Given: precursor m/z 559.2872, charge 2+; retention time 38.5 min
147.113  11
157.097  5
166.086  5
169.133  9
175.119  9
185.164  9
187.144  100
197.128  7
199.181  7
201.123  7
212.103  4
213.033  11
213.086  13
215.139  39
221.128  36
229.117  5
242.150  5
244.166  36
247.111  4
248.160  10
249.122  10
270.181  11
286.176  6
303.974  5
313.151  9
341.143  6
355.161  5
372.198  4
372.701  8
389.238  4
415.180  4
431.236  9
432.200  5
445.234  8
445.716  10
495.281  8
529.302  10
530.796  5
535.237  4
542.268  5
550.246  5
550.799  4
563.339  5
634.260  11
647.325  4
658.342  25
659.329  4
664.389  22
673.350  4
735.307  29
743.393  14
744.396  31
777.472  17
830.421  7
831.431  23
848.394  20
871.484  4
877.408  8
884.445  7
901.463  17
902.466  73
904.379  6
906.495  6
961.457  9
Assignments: y1 +R (175.119); y3 +C(cam)P (432.200); y5 +SD (634.260); y6 +T (735.307); y7 +L (848.394); b2 +GV (157.097); b3 +I (270.181)
Putative peptide: GVILTSDC(cam)PR [90%]
Calculated mass: 1116.5597 Da | Precursor error: +0.1 ppm | Backbone bonds with an ion: 6 of 9 | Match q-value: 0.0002
Another precursor seems to contribute: TLASPEQLEK/2 at m/z 558.30, with y1 (147.113); b2 (215.139); b3 (286.176); y3 (389.238); y6 (743.393); y7 (830.421); y8 (901.463)

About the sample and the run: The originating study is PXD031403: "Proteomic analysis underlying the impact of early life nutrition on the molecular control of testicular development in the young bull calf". Sample from Bos taurus. The sample: material: testes parenchyma. For digestion, trypsin was used. Recorded with HCD fragmentation (instrument: Q Exactive).